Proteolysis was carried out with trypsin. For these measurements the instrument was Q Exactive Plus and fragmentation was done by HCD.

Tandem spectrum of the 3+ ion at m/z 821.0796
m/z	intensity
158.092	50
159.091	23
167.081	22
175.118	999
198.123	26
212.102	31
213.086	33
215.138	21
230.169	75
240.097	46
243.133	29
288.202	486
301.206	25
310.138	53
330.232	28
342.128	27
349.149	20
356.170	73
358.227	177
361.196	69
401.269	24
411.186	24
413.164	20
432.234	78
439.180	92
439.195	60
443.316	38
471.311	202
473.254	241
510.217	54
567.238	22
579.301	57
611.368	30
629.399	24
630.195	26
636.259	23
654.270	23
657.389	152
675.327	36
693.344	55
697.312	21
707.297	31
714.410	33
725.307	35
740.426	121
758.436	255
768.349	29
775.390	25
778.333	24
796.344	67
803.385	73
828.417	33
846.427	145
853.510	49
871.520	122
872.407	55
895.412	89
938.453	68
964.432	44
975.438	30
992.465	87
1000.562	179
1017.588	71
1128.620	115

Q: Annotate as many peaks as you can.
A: 175.118 y1 +R; 288.202 y2 +L; 439.195 y3 +C(triox); 358.227 b1 +(tmt)-Q; 471.311 b2 +I; 657.389 b3 +W; 758.436 b4 +T; 871.520 b5 +L; 1000.562 b6 +E; 1128.620 b7 +Q; 158.092 y1-17; 740.426 b4-18; 853.510 b5-18; 330.232 a1; 443.316 a2; 629.399 a3; 213.086 int PD; 215.138 int TL; 243.133 int LE; 310.138 int PPD; 342.128 int PDE; 413.164 int PDEA; 439.180 int PPDE; 510.217 int PPDEA; 567.238 int PPDEAG; 159.091 imm(W); 230.169 cleaved tag

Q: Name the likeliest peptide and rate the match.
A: {"(tmt)-QIWTLEQPPDEAGSAAVC(triox)LR": "90%"}